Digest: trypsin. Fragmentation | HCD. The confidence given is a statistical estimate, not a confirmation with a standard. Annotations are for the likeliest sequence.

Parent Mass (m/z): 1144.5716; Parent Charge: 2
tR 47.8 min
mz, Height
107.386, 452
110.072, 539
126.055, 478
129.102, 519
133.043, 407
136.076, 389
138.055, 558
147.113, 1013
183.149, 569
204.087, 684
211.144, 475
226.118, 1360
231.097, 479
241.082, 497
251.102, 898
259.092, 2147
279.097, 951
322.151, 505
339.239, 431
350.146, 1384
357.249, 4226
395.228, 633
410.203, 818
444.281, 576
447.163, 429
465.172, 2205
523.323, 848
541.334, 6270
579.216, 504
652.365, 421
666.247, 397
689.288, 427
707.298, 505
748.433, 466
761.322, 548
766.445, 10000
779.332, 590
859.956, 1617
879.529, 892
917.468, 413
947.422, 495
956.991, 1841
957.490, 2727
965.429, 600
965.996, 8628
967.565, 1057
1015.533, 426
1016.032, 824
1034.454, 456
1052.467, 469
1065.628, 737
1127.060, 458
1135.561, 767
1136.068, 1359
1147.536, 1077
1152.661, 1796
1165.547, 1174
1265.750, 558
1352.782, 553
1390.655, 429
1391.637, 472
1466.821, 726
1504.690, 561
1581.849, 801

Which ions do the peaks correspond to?
110.07 (imm(H)), 129.10 (y1-18), 147.11 (y1), 183.15 (internal-IP-28), 211.14 (internal-IP), 226.12 (internal-PQ), 231.10 (a2), 241.08 (b2-18), 259.09 (b2), 339.24 (y3-18), 350.15 (internal-PDH), 357.25 (y3), 395.23 (internal-PSPL), 410.20 (internal-PQPS), 444.28 (y4), 465.17 (internal-PDHD), 523.32 (y5-18), 541.33 (y5), 579.22 (internal-PDHDN), 652.37 (y6-17), 666.25 (internal-PDHDNS), 689.29 (b6-18), 707.30 (b6), 748.43 (y7-18), 766.45 (y7), 859.96 (y16^2), 879.53 (y8), 917.47 (y17^2), 956.99 (y18-18^2), 957.49 (y18-17^2), 966.00 (y18^2), 1015.53 (y19^2), 1016.03 (y19^2 isotope), 1065.63 (y10), 1135.56 (prec-18^2), 1136.07 (prec-17^2), 1152.66 (y11), 1265.75 (y12), 1352.78 (y13), 1466.82 (y14), 1504.69 (b14-18), 1581.85 (y15)

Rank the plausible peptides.
EEVPDHDNSLSVSIPQPSPLK
P(correct): 0.99
Could also be: -

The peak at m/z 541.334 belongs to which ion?
m/z 541.334 is y5: the last 5 residues (PSPLK), charge 1+.

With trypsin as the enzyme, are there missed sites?
It has none.

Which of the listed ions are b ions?
b2 and b6.

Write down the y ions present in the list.
y1, y3, y4, y5, y7, y8, y10, y11, y12, y13, y14, y15, y16, y17, y18 and y19.